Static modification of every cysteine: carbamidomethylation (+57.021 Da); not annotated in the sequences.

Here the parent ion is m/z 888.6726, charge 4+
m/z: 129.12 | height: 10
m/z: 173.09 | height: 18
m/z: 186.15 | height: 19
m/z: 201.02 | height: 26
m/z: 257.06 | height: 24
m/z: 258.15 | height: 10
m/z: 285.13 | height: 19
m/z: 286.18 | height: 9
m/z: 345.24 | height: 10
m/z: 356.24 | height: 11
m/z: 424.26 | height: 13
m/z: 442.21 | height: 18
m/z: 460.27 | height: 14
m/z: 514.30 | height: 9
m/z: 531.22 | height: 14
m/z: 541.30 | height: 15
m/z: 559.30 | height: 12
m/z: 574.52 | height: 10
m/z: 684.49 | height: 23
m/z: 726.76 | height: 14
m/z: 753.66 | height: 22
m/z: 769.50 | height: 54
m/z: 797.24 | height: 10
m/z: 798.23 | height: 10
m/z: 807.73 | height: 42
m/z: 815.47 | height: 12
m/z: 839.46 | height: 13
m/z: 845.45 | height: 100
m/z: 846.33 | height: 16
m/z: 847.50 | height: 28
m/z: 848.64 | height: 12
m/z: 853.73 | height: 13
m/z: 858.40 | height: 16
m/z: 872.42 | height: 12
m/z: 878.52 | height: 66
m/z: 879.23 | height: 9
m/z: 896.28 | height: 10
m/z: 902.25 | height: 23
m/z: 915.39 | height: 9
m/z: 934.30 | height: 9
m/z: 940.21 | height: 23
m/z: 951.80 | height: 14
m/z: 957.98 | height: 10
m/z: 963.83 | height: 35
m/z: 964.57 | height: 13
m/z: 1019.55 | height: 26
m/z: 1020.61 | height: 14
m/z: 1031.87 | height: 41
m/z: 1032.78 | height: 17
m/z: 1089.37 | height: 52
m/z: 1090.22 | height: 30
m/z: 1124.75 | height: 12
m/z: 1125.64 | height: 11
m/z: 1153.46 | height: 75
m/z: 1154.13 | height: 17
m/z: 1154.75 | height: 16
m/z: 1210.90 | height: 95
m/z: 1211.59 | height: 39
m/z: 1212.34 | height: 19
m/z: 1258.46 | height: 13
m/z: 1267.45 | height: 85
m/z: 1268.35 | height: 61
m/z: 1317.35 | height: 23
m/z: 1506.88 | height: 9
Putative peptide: unidentified

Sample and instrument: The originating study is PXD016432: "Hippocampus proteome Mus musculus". Sample source (organism): Mus musculus. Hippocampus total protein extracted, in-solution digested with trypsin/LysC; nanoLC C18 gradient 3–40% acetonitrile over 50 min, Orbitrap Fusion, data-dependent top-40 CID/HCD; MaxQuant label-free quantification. Proteolysis was carried out with trypsin. For these measurements the instrument was Orbitrap Fusion ETD and fragmentation was done by HCD. Low-resolution MS/MS; allow 0.5 m/z on fragment masses.